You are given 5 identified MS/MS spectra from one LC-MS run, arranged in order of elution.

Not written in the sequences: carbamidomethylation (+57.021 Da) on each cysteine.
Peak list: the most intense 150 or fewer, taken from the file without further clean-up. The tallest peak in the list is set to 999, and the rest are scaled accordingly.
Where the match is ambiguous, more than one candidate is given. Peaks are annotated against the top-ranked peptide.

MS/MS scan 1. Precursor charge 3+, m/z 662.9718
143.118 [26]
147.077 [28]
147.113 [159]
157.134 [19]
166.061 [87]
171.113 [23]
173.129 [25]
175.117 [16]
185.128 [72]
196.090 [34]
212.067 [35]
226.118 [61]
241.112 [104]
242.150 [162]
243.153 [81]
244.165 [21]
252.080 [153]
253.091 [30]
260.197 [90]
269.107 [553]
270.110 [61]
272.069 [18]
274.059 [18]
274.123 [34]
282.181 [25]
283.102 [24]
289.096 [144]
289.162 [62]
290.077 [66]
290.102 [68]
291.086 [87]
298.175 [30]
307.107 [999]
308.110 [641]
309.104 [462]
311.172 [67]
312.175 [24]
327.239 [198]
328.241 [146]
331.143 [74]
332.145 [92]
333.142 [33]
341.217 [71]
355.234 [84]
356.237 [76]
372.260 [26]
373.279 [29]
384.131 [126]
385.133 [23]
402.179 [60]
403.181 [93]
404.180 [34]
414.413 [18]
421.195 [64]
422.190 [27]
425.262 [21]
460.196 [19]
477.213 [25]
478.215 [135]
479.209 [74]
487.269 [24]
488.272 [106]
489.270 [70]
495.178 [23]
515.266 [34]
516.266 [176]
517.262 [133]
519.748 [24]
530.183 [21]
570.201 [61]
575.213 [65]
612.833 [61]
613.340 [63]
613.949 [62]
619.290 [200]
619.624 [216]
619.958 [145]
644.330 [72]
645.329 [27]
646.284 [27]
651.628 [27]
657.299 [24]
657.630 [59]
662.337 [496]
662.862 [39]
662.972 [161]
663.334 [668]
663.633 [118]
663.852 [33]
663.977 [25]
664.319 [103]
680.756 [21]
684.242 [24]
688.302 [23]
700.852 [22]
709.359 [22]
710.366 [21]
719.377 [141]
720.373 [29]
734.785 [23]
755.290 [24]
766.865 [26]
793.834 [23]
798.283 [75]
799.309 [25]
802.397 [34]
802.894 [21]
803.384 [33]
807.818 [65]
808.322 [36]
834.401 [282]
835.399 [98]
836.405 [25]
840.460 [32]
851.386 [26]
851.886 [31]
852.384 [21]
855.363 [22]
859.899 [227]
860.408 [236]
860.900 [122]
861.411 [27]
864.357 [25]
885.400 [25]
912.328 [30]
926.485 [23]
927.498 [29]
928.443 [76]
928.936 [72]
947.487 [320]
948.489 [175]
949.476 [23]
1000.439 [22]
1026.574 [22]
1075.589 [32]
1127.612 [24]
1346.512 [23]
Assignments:
- 147.113: y1 +K
- 260.197: y2 +I
- 373.279: y3 +L
- 719.377: y6 +GCE
- 834.401: y7 +D
- 947.487: y8 +L
- 1075.589: y9 +K
- 709.359: y12^2+ +NNN
- 766.865: y13^2+ +D
- 802.397: y14^2+ +A
- 859.899: y15^2+ +D
- 928.443: y16^2+ +H
- 619.290: y16^3+
- 269.107: b2 +MH
- 384.131: b3 +D
- 570.201: b5 +AD
- 684.242: b6 +N
- 798.283: b7 +N
- 912.328: b8 +N
- 807.818: b14^2+
- 864.357: b15^2+ +L
- 700.852: y12-NH3^2+
- 851.386: y15-NH3^2+
- 734.785: b13-NH3^2+
- 799.309: b14-NH3^2+
- 855.363: b15-H2O^2+
- 241.112: a2
- 657.299: prec-NH3^3+
- 662.972: prec^3+
- 270.110: b2 13C
- 385.133: b3 13C
- 619.624: y16^3+ 13C
- 619.958: y16^3+ 13C2
- 802.894: y14^2+ 13C
- 808.322: b14^2+ 13C
- 835.399: y7 13C
- 836.405: y7 13C2
- 851.886: y15-NH3^2+ 13C
- 852.384: y15-NH3^2+ 13C2
- 860.408: y15^2+ 13C
- 928.936: y16^2+ 13C
- 948.489: y8 13C
Likeliest peptide: MHDADNNNKLDGCELIK, near certain
Matched intensity: 34%
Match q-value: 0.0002
Residues the ladder does not order: G12-E14

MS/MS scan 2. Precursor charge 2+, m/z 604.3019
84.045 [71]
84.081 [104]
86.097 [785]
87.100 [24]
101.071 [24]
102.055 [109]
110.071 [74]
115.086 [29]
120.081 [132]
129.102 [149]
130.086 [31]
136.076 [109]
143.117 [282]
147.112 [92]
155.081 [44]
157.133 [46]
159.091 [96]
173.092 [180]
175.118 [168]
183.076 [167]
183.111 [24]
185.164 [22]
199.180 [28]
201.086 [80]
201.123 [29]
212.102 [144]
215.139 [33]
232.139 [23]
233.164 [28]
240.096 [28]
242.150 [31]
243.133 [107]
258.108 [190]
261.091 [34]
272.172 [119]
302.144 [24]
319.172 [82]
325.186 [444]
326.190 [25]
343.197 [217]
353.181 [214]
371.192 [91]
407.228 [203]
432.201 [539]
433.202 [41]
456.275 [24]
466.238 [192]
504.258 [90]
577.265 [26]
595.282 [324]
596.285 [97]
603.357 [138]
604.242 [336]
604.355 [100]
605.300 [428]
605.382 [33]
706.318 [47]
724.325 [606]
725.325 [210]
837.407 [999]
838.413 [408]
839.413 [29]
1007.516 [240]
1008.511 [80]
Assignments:
- 175.118: y1 +R
- 232.139: y2 +G
- 319.172: y3 +S
- 466.238: y4 +F
- 595.282: y5 +E
- 724.325: y6 +E
- 837.407: y7 +L
- 1007.516: y9 +GI
- 504.258: y9^2+
- 201.086: b2 +EA
- 258.108: b3 +G
- 371.192: b4 +I
- 302.144: y3-NH3
- 577.265: y5-H2O
- 706.318: y6-H2O
- 183.076: b2-H2O
- 240.096: b3-H2O
- 353.181: b4-H2O
- 102.055: a1
- 173.092: a2
- 343.197: a4
- 215.139: int(LE-CO)
- 242.150: int(AGI)
- 243.133: int(LE)
- 84.045: imm E-H2O
- 86.097: imm L/I
- 120.081: imm F
- 87.100: imm L/I 13C
- 596.285: y5 13C
- 725.325: y6 13C
- 838.413: y7 13C
- 839.413: y7 13C2
- 1008.511: y9 13C
Likeliest peptide: EAGILEEFSGR, near certain
Matched intensity: 61%
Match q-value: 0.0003
Residues the ladder does not order: E1-A2

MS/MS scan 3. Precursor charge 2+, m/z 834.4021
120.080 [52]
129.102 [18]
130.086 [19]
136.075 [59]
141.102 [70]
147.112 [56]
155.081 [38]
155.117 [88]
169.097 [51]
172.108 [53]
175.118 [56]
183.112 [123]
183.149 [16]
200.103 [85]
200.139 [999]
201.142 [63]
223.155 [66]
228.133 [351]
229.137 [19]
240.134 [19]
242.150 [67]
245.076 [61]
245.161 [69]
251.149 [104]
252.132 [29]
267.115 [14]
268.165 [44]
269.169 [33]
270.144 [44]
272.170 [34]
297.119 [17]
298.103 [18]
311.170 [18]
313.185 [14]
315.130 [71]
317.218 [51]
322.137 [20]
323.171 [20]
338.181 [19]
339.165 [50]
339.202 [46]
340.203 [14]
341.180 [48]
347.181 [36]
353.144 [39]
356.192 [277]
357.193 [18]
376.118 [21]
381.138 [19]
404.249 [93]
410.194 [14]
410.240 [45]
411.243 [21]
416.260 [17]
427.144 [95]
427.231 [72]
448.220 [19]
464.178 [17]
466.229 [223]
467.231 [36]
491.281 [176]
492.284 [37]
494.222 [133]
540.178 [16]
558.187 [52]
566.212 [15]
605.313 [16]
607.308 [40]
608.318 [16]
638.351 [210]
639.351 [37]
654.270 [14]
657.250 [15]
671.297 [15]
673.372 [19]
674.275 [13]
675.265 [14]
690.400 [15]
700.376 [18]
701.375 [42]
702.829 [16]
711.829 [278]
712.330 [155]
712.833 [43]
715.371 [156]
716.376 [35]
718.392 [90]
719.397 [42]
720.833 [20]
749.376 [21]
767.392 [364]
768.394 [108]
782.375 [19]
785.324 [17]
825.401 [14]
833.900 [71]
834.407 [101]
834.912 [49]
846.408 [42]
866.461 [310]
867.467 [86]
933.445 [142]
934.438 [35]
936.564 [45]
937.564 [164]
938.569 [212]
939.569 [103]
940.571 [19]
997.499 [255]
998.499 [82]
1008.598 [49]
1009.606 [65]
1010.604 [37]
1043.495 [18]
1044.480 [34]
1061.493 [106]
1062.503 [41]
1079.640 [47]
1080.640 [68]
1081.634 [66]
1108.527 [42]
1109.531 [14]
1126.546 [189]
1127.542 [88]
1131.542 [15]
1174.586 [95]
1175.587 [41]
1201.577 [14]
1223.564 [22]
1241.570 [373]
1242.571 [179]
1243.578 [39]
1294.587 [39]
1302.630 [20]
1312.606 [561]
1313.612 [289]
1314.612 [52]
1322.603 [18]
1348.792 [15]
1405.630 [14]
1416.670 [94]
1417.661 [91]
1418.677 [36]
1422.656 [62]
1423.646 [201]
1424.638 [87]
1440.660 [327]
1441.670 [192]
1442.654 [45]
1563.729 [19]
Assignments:
- 147.112: y1 +K
- 317.218: y3 +GL
- 404.249: y4 +S
- 491.281: y5 +S
- 638.351: y6 +F
- 767.392: y7 +E
- 866.461: y8 +V
- 997.499: y9 +M
- 1126.546: y10 +E
- 1241.570: y11 +D
- 1312.606: y12 +A
- 1440.660: y13 +Q
- 720.833: y13^2+
- 228.133: b2 +NI
- 356.192: b3 +Q
- 427.231: b4 +A
- 671.297: b6 +DE
- 129.102: y1-H2O
- 130.086: y1-NH3
- 749.376: y7-H2O
- 1108.527: y10-H2O
- 1223.564: y11-H2O
- 1294.587: y12-H2O
- 1422.656: y13-H2O
- 1423.646: y13-NH3
- 711.829: y13-H2O^2+
- 338.181: b3-H2O
- 339.165: b3-NH3
- 654.270: b6-NH3
- 200.139: a2
- 825.401: prec-H2O^2+
- 172.108: int(QA-CO)
- 200.103: int(QA)
- 242.150: int(IQ)
- 245.076: int(DE)
- 313.185: int(IQA)
- 315.130: int(QAD)
- 322.137: int(FSS)
- 376.118: int(DEM)
- 120.080: imm F
- 201.142: a2 13C
- 229.137: b2 13C
- 357.193: b3 13C
- 492.284: y5 13C
- 639.351: y6 13C
- 712.330: y13-H2O^2+ 13C
- 712.833: y13-H2O^2+ 13C2
- 768.394: y7 13C
- 867.467: y8 13C
- 998.499: y9 13C
- 1109.531: y10-H2O 13C
- 1127.542: y10 13C
- 1242.571: y11 13C
- 1243.578: y11 13C2
- 1313.612: y12 13C
- 1314.612: y12 13C2
- 1424.638: y13-NH3 13C
- 1441.670: y13 13C
Likeliest peptide: NIQADEMVEFSSGLK, near certain
Matched intensity: 62%
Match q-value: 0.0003
Residues the ladder does not order: N1-I2, G13-L14

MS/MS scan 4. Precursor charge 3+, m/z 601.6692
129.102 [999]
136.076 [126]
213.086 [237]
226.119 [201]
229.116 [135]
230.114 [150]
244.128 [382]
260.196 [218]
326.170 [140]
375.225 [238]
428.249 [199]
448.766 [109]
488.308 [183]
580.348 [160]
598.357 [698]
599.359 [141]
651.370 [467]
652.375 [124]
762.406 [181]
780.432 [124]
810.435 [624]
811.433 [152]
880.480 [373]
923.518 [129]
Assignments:
- 260.196: y2 +KL
- 375.225: y3 +D
- 488.308: y4 +L
- 651.370: y5 +Y
- 880.480: y7 +TQ
- 428.249: b4
- 598.357: b6 +GL
- 810.435: b8 +PD
- 923.518: b9 +L
- 762.406: y6-NH3
- 580.348: b6-H2O
- 213.086: int(PD)
- 229.116: int(DL)
- 230.114: int(TQ)
- 244.128: int(DK)
- 326.170: int(LPD)
- 136.076: imm Y
- 599.359: b6 13C
- 652.375: y5 13C
- 811.433: b8 13C
Likeliest peptide: GLKEGLPDLTQYLDKL, near certain
Matched intensity: 78%
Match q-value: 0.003
Residues the ladder does not order: G1-E4, G5-L6, P7-D8, T10-Q11, K15-L16

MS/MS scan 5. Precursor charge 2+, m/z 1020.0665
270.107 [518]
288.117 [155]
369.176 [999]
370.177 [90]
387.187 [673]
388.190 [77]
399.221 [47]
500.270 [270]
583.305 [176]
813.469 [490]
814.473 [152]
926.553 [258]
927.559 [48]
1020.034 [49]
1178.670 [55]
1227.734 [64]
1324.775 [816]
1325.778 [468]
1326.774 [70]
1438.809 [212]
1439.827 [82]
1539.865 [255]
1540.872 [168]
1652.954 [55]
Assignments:
- 813.469: y7
- 926.553: y8 +L
- 1227.734: y11 +STI
- 1324.775: y12 +P
- 1438.809: y13 +N
- 1539.865: y14 +T
- 1652.954: y15 +I
- 288.117: b3 +[+42.0106]-SAS
- 387.187: b4 +V
- 500.270: b5 +I
- 270.107: b3-H2O
- 369.176: b4-H2O
- 583.305: b6-H2O
- 399.221: int(PSTI)
- 370.177: b4-H2O 13C
- 388.190: b4 13C
- 814.473: y7 13C
- 927.559: y8 13C
- 1325.778: y12 13C
- 1326.774: y12 13C2
- 1540.872: y14 13C
Likeliest peptide: [+42.0106]-SASVITNPSTILPLELVDK, very likely
Matched intensity: 97%
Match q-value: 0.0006
Residues the ladder does not order: S1-S3, S9-I11, P13-K19

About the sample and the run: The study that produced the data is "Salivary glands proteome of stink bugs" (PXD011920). Comparative proteomics of salivary glands from two phytophagous stink bugs, the invasive brown marmorated stink bug and the native southern green stink bug, to characterise salivary proteins potentially involved in plant-insect interactions. Salivary glands were dissected from mature females of each species and analysed by LC-MS/MS. Conditions of this sample: material: salivary glands (mature females); extract: soluble protein, trypsin digest. The protease here was trypsin. Data acquired on Q Exactive Plus.